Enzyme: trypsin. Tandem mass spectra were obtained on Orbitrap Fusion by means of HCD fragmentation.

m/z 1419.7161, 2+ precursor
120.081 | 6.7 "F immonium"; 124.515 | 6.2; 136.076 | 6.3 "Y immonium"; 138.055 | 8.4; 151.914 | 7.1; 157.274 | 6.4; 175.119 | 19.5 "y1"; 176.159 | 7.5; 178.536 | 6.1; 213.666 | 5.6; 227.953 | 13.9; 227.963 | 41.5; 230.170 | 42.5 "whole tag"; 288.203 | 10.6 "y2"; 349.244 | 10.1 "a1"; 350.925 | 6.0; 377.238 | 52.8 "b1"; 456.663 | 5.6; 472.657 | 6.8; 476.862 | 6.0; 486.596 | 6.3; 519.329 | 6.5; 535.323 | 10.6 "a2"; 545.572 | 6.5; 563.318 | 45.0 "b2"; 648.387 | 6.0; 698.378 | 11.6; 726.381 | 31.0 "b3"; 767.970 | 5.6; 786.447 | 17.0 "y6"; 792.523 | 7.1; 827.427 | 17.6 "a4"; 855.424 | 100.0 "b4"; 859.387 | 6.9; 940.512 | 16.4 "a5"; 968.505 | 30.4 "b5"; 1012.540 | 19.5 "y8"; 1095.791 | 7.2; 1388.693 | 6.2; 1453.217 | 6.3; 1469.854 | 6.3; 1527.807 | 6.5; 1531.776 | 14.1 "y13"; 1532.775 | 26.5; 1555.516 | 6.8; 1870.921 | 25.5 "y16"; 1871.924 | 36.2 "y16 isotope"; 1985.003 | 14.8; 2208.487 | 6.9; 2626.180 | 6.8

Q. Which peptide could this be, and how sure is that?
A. [+229.1629]-FWYELPNQPSSFTPEQLQEIR (prob. 99%)

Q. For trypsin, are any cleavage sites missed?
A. Zero missed sites.

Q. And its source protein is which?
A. Curly Su (cysu, Q9VEJ9), residues 656 to 676.

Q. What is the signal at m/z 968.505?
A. The peak at m/z 968.505 belongs to b5, i.e. the first 5 residues (FWYEL), charge 1+.

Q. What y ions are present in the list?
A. y1, y2, y6, y8, y13 and y16.